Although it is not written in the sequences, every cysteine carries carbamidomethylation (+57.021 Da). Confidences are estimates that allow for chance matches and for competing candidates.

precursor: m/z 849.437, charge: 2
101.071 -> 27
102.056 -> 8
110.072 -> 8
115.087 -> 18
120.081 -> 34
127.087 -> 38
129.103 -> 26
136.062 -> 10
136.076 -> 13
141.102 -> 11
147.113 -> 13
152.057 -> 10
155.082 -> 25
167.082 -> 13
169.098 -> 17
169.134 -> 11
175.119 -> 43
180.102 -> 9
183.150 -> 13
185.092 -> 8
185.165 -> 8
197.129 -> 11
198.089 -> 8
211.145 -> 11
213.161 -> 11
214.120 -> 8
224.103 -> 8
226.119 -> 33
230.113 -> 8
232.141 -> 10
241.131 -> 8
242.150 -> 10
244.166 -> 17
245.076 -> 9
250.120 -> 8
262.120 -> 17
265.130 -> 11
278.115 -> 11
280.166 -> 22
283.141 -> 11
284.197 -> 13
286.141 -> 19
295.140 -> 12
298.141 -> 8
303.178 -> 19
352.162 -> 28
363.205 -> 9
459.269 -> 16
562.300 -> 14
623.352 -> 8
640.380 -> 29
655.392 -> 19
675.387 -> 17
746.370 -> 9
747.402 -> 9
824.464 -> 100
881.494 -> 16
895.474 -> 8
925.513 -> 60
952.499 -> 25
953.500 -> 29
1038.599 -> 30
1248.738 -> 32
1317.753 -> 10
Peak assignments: {"y1": 175.119, "y6": 640.380, "y8": 824.464, "y9": 925.513, "y10": 1038.599, "y12": 1248.738, "b2": 155.082, "b3": 283.141, "y6-17": 623.352, "y13-98": 1317.753, "b3-18": 265.130, "b4-98": 352.162, "b6-98": 562.300, "b7-98": 675.387, "a2": 127.087, "int. PS-18": 167.082, "int. PL-28": 183.150, "int. PS": 185.092, "int. PL": 211.145, "int. PQ": 226.119, "int. TPS": 286.141, "immonium Q": 101.071}
Plausible peptides:
* GPQS[Phospho]PLLTPSPGPLTR	99%
Modifications: phosphorylation on S4
Molecular formula: C72H121N20O25P
Monoisotopic mass: 1696.8549 Da
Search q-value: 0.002
Measured neutral mass: 1696.859 Da
Termini: one end was not made by the enzyme

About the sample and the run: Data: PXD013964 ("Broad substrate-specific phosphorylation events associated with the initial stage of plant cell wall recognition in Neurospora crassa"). The sample was taken from Neurospora crassa. Sample details: strain: FGSC 2489; genotype: wild type; medium: Vogel's salts, pre-grown on 2% sucrose; treatment: cellobiose; dose: 0.5%; time: 2 minute; extract: IMAC phosphopeptide enrichment. Proteolytic enzyme: trypsin. What were the spectra measured on? Q Exactive.